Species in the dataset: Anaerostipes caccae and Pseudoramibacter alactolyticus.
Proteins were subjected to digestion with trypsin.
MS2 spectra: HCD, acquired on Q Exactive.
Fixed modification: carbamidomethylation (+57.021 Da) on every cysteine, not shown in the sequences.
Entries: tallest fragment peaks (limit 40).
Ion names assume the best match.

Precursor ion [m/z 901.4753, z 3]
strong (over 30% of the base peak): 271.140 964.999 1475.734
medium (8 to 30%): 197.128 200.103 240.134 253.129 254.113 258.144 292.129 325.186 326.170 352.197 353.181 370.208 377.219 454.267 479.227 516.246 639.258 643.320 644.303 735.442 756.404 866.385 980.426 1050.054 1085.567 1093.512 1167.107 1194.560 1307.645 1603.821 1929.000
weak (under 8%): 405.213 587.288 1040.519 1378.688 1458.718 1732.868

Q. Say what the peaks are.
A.
  479.227 y5
  639.258 y6 +C
  866.385 y8 +NL
  980.426 y9 +N
  1093.512 y10 +L
  1194.560 y11 +T
  1307.645 y12 +L
  1378.688 y13 +A
  1475.734 y14 +P
  1603.821 y15 +K
  1732.868 y16 +E
  1929.000 y18 +PV
  964.999 y18²⁺
  1050.054 y20²⁺ +GI
  1085.567 y21²⁺ +A
  1167.107 y22²⁺ +Y
  200.103 b2 +QA
  271.140 b3 +A
  370.208 b4 +V
  1458.718 y14-NH3
  253.129 b3-H2O
  254.113 b3-NH3
  352.197 b4-H2O
  353.181 b4-NH3
  516.246 b5-NH3
  587.288 b6-NH3
  643.320 b7-H2O
  644.303 b7-NH3
  756.404 b8-H2O
  197.128 PV internal
  240.134 EK-H2O internal
  258.144 EK internal
  292.129 YAG internal
  326.170 PVE internal
  405.213 AAVY internal
  454.267 PVEK internal

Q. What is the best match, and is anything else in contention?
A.
1) QAAVYAGIPVEKPALTLNNLCGSGMK	confident

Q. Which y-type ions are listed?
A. y5, y6, y8, y9, y10, y11, y12, y13, y14, y15, y16, y18, y20, y21 and y22.

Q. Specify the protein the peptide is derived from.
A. Acetyl-CoA acetyltransferase (HMP0721_1667, E6MHW2, Pseudoramibacter alactolyticus), residues 74 to 99.

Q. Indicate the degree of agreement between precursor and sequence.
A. Error +4.0 ppm vs. calculated m/z 901.4717.